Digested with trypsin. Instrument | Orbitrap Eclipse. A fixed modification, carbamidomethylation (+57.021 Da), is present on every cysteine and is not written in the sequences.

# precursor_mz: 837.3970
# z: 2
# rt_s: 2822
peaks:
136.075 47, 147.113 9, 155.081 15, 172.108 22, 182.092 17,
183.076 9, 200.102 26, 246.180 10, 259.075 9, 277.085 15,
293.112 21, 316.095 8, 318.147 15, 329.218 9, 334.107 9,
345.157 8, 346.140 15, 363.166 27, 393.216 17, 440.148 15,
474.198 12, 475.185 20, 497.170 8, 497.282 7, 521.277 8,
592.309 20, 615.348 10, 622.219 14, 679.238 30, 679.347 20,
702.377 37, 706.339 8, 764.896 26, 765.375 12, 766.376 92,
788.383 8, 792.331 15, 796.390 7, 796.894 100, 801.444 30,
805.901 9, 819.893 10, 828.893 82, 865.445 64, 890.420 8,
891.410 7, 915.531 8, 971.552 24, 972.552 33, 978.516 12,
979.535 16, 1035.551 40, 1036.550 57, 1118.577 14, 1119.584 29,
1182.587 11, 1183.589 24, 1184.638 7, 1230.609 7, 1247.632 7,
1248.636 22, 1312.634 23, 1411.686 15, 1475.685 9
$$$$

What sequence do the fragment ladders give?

Precursor m/z = 837.3970, charge = 2+, neutral mass = 1672.779 Da.

Reading the y ions from the C-terminus, with water plus a proton (19.018) as the start:
y1 147.113: +128.095 = K
y2 246.180: +99.067 = V
y3 393.216: +147.036 = M(+15.99)
y4 521.277: +128.061 = Q
y5 592.309: +71.032 = A
y6 679.347: +87.038 = S
y7 766.376: +87.029 = S
y8 865.445: +99.069 = V
y10 1035.551: +170.106 = a gap that may be A + V, or G + L/I (this step gives no order)
y11 1182.587: +147.036 = M(+15.99)
Whole peptide (MH+) minus the last y ion: 491.20 = a gap (residues unknown)

b ladder (N-terminus first), start = proton (1.007):
b2 200.102: +199.095 = a gap that may be A + Q (this step gives no order)
b3 363.166: +163.064 = Y

b 363.166 plus y 1182.587 differs from the neutral mass plus two protons by 129.04 = E

These singly charged ions give only part of the sequence: <199.095>YEM[Oxidation]<170.106>VSSAQM[Oxidation]VK.

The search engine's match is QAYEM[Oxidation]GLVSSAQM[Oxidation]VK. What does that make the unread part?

The gap of 199.095 is QA, calculated 199.096.
The gap of 170.106 is GL, calculated 170.106.
The peptide's calculated mass is 1672.780 Da.

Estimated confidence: high, 99%
Fragment ions: 766.38 = y7, 828.89 = precursor-NH3^2+, 865.45 = y8, 136.08 = imm(Y), 1035.55 = y10, 702.38 = y7-CH4SO, 801.44 = y8-CH4SO, 679.24 = b6-NH3, 363.17 = b3, 200.10 = b2, 971.55 = y10-CH4SO, 172.11 = a2, 293.11 = internal YE, 679.35 = y6, 475.19 = b4-NH3, 592.31 = y5, 393.22 = y3, 182.09 = b2-H2O, 277.09 = internal EM[Oxidation], 318.15 = internal M[Oxidation]GL, 440.15 = internal YEM[Oxidation], 792.33 = b7-NH3, 346.14 = b3-NH3, 622.22 = b5-NH3, 474.20 = b4-H2O, 1182.59 = y11, 246.18 = y2, 615.35 = y6-CH4SO, 329.22 = y3-CH4SO, 334.11 = internal EM[Oxidation]G, 183.08 = b2-NH3, 259.08 = internal EM[Oxidation]-H2O, 147.11 = y1, 497.17 = internal YEM[Oxidation]G, 345.16 = b3-H2O, 521.28 = y4, 316.10 = internal EM[Oxidation]G-H2O, 1247.63 = y12-CH4SO